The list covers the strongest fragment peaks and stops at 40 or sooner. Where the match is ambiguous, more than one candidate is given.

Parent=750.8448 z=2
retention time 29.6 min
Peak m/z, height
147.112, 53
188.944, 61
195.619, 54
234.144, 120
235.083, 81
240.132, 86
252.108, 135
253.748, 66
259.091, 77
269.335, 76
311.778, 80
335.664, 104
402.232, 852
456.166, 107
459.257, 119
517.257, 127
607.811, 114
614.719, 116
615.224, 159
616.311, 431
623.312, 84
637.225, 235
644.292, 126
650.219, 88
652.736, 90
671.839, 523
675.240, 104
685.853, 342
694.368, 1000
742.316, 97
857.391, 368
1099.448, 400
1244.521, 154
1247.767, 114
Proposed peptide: KQEEEPQDDPASK, 0.99
Modified residues: none
Precursor mass error: +0.7 ppm
Measured neutral mass: 1499.675 Da
Stretches of unproven order: K1-Q2, P6-D8, P10-A11
Peak labels: 147.112 = y1; 234.144 = y2; 402.232 = y4; 517.257 = y5; 857.391 = y8; 1244.521 = y11; 644.292 = b5; 1099.448 = b9; 240.132 = b2-NH3; 742.316 = precursor-NH3++

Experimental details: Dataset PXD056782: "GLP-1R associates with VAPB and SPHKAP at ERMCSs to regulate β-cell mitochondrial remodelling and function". Species: Rattus norvegicus. Anti-FLAG bead pull-down of SNAP/FLAG-hGLP-1R from INS-1 832/3 lysates; on-bead trypsin digestion in 1 M urea, C18 desalting; nano-LC on 75 cm C18 column, 90 min gradient; Q Exactive positive-mode DDA top-12 HCD. Sample details: material: beta cell line (insulinoma cells); extract: anti-FLAG co-immunoprecipitate, on-bead tryptic digest. Proteolysis was carried out with trypsin. Fragment spectra were generated by HCD and measured on Q Exactive.